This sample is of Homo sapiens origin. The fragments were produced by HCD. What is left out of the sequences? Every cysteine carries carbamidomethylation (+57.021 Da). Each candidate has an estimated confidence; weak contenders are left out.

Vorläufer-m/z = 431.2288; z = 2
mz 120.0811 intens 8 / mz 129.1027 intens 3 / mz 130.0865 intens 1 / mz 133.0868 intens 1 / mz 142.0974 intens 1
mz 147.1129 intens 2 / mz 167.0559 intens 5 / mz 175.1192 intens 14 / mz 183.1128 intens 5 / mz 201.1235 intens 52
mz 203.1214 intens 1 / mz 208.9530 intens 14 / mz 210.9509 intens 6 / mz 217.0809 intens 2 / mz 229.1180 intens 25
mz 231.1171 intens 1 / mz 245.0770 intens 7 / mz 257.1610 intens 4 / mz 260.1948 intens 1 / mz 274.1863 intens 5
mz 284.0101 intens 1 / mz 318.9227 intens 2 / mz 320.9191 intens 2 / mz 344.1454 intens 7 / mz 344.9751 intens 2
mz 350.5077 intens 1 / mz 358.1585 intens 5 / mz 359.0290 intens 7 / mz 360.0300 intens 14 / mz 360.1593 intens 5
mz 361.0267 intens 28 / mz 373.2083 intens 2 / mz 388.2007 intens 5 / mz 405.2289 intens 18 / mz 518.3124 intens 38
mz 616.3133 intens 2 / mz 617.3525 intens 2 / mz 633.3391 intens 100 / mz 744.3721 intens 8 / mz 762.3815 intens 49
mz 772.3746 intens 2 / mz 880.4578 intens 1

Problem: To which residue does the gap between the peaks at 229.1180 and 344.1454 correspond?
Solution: The separation is 115.0274, consistent with aspartate (D) at residue mass 115.0269.

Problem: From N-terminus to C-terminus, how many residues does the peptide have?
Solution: The peptide is 7 residues long.

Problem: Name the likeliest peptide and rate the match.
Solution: {"VEDIMVR": "99%"}

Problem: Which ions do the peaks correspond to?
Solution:
175.12: y1+
274.19: y2+
405.23: y3+
518.31: y4+
633.34: y5+
762.38: y6+
229.12: b2+
344.15: b3+
257.16: y2-NH3+
388.20: y3-NH3+
616.31: y5-NH3+
744.37: y6-H2O+
201.12: a2+
203.12: int MV-CO
217.08: int ED-CO
231.12: int MV
245.08: int ED
358.16: int EDI
360.16: int DIM

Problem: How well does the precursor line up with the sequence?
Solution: Computed m/z 431.2286, giving +0.5 ppm error.